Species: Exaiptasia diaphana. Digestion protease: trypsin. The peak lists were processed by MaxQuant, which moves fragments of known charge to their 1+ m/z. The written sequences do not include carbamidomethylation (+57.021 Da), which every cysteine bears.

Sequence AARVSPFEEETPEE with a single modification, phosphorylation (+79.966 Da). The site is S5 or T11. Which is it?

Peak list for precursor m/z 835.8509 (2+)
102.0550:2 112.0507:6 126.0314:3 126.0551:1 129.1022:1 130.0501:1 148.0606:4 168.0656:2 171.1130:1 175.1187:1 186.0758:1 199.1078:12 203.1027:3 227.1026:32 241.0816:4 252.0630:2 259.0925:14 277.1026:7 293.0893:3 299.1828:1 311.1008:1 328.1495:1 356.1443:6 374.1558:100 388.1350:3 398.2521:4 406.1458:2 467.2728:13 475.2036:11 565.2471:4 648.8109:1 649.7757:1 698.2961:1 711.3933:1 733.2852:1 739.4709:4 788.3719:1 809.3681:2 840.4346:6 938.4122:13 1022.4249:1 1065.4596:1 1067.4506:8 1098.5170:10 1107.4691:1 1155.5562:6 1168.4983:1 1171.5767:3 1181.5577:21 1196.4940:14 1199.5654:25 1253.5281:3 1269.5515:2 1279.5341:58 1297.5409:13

The modification lies on S5, hence AARVS[Phospho]PFEEETPEE. Take y4 at 475.2036, b8 at 938.4122 and b10 at 1196.4940: this evidence fits S5 and not T11.

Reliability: almost certain
Peak annotations:
- 102.0550: imm E
- 130.0501: y1-H2O
- 148.0606: y1
- 171.1130: int TP-CO
- 199.1078: int TP
- 227.1026: int PE
- 259.0925: y2-H2O
- 277.1026: y2
- 299.1828: b3
- 328.1495: int ETP
- 356.1443: y3-H2O
- 374.1558: y3
- 388.1350: int EEE
- 398.2521: b4
- 467.2728: b5-H3PO4
- 475.2036: y4
- 565.2471: b5
- 648.8109: b12-H3PO4²⁺
- 711.3933: b7-H3PO4
- 733.2852: y6
- 809.3681: b7
- 840.4346: b8-H3PO4
- 938.4122: b8
- 1067.4506: b9
- 1098.5170: b10-H3PO4
- 1168.4983: a10
- 1196.4940: b10
- 1199.5654: b11-H3PO4
- 1269.5515: a11
- 1279.5341: b11-H2O
- 1297.5409: b11